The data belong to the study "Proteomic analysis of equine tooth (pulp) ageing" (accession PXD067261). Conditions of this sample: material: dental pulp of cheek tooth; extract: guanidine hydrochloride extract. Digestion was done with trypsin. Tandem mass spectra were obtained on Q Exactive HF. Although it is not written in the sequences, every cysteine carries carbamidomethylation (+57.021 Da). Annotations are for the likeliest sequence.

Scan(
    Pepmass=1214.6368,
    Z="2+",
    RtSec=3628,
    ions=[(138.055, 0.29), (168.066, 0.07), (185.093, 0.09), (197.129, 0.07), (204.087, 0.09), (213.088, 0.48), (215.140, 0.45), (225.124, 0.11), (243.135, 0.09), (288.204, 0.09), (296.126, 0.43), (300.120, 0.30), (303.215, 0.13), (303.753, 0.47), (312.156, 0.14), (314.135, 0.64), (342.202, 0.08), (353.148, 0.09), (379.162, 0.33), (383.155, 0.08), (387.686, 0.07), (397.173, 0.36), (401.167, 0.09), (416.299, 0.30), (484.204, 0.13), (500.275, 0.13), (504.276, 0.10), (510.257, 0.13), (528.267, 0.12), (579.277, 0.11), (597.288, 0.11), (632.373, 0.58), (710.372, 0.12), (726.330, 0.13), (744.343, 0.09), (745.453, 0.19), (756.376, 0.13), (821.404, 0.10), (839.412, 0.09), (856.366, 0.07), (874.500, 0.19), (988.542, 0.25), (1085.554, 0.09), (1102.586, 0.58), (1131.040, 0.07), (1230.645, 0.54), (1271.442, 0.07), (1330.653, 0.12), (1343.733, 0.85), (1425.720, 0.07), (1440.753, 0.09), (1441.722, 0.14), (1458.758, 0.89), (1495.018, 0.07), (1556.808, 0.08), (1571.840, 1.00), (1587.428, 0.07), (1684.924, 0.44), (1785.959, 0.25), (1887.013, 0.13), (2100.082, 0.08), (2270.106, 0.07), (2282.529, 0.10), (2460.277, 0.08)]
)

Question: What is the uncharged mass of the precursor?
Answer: With 1.00728 as the proton mass, (m/z − 1.00728) × 2 = 2427.259 Da.

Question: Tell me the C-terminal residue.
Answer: That is lysine (K).

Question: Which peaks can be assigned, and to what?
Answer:
y2	303.215
y3	416.299
y5	632.373
y6	745.453
y7	874.500
y8	988.542
y9	1102.586
y10	1230.645
y11	1343.733
y12	1458.758
y13	1571.840
y14	1684.924
y15	1785.959
y16	1887.013
b2	243.135
b7	744.343
y12-H2O	1440.753
y12-NH3	1441.722
b2-H2O	225.124
b3-H2O	312.156
b7-H2O	726.330
b8-H2O	839.412
a2	215.140
SP internal	185.093
PD internal	213.088
PDT-H2O internal	296.126
SPD internal	300.120
PDT internal	314.135
LLD internal	342.202
SPDT internal	401.167
PDTTL internal	528.267

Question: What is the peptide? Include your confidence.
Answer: EISPDTTLLDLQNNEISELRK (confident, 99%)

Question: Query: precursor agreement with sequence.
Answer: The computed m/z is 1214.6319; the error is therefore +4.0 ppm.

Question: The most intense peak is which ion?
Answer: Peak m/z 1571.840 -> y13: the last 13 residues (LDLQNNEISELRK), charge 1+.

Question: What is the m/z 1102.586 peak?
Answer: Peak at m/z 1102.586, assigned y9: the last 9 residues (NNEISELRK), charge 1+.